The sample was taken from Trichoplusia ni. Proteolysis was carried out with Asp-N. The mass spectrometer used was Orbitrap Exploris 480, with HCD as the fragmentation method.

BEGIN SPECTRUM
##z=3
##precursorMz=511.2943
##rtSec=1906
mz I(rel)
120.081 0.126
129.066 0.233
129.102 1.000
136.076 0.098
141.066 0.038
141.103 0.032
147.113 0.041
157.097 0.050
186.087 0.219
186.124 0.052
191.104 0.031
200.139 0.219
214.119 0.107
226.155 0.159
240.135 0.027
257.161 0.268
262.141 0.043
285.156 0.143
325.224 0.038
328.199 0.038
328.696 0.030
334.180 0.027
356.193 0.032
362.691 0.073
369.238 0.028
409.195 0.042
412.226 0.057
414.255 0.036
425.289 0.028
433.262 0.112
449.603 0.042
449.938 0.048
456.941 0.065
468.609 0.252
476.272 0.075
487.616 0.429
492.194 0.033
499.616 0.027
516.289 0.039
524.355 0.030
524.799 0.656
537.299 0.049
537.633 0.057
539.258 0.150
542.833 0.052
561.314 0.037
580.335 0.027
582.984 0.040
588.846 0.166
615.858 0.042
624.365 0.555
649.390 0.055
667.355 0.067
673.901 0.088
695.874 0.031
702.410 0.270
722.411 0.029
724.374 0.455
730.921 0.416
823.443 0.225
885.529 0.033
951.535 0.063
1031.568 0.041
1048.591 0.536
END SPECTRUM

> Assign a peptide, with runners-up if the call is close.
AGGVAKPKVGKSRNY
Posterior probability: 0.99

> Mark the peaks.
129.10: GV-CO internal | 524.80: y9++ | 624.37: y11++ | 1048.59: y9+ | 724.37: y6+ | 487.62: y14+++ | 730.92: y14++ | 702.41: y13++ | 257.16: a4+ | 468.61: y13+++ | 129.07: b2+ | 823.44: y7+ | 186.09: b3+ | 200.14: AK internal | 588.85: y10++ | 226.16: KP internal | 539.26: y4+ | 285.16: b4+ | 214.12: GGV internal | 136.08: Imm-Y | 673.90: y12++ | 476.27: y8++ | 362.69: y6++ | 667.36: y5+ | 951.54: y8+ | 412.23: y7++ | 186.12: GK internal | 157.10: GV internal | 449.94: y12+++ isotope | 449.60: y12+++ | 615.86: y11-NH3++ | 1031.57: y9-NH3+ | 516.29: y9-NH3++ | 328.20: a5+ | 325.22: PKV internal | 356.19: b5+ | 722.41: y14-NH3++ | 425.29: AKPK internal | 580.34: y10-NH3++ | 334.18: y5++